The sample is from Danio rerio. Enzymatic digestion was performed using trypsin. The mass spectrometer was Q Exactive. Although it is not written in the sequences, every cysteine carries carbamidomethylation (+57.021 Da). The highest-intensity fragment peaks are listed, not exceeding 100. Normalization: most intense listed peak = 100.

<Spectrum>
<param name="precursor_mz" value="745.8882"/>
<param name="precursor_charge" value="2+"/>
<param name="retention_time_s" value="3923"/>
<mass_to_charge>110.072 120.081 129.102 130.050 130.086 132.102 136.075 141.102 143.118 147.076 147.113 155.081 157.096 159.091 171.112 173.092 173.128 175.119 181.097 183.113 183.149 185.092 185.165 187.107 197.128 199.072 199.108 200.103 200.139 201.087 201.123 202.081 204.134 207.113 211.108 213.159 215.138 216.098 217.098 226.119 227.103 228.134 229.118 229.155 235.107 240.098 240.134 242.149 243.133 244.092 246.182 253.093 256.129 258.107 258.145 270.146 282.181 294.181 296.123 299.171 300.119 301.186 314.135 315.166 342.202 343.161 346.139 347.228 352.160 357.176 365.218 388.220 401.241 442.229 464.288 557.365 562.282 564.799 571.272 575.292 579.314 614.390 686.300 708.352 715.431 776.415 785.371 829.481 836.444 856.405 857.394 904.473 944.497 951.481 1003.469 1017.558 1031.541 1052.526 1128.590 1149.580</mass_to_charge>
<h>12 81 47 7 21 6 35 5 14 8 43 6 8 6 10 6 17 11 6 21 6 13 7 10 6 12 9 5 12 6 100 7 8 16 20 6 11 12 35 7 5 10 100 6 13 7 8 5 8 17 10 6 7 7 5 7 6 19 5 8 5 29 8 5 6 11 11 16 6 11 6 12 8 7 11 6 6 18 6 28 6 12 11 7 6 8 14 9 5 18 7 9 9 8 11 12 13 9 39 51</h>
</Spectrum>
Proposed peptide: EVIPTDKEDVAFK
Assignment confidence: 99%
Theoretical neutral mass: 1489.7664 Da
Matched intensity: 43%
Bond coverage: 11 of 12
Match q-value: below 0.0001
Protein match: Malate dehydrogenase (mdh1ab, A0AB13A3G5)
Location: 67-79
Species: Danio rerio
Measured neutral mass: 1489.762 Da
Order not shown by the fragments: E1-V2
Fragment assignments:
ion	m/z
F immonium	120.081
y1-H2O	129.102
y1-NH3	130.086
y1	147.113
a2	201.123
b2-H2O	211.108
b2	229.118
y2	294.181
internal PTD-H2O	296.123
internal PTD	314.135
b3	342.202
y3	365.218
internal PTDK	442.229
y4	464.288
y5-NH3	562.282
internal PTDKE	571.272
y10 2+	575.292
y5	579.314
internal PTDKED	686.300
y6	708.352
y7	836.444
y8	951.481
y9	1052.526
y10	1149.580